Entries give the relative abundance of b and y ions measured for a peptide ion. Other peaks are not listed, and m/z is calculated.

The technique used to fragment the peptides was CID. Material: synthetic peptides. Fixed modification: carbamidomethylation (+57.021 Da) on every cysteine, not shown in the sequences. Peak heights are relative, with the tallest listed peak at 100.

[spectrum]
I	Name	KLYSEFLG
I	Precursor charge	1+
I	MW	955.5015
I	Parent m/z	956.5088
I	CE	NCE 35
Product m/z|Int. (%)|Annotation
405.250|4.00|b3
492.282|3.00|b4
552.266|2.00|y5
621.324|17.00|b5
715.330|2.00|y6
768.393|38.99|b6
828.414|2.00|y7
881.477|100.00|b7

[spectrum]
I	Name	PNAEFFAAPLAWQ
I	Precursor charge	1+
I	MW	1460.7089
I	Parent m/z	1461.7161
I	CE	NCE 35
Product m/z|Int. (%)|Annotation
412.183|4.00|b4
559.251|8.00|b5
614.330|22.00|y5
685.367|18.99|y6
706.320|13.00|b6
756.404|4.00|y7
777.357|22.00|b7
848.394|87.01|b8
903.472|7.00|y8
945.446|5.00|b9
1050.541|4.00|y9
1058.531|29.00|b10
1129.568|85.01|b11
1250.620|1.00|y11
1315.647|100.00|b12

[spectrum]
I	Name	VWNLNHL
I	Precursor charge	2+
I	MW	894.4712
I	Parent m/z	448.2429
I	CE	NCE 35
Product m/z|Int. (%)|Annotation
132.102|1.00|y1
269.161|2.00|y2
286.155|43.99|b2
383.204|16.00|y3
398.709|7.00|y6 2+
400.198|8.00|b3
496.288|12.00|y4
513.282|3.00|b4
610.331|100.00|y5
764.384|1.00|b6
796.410|8.00|y6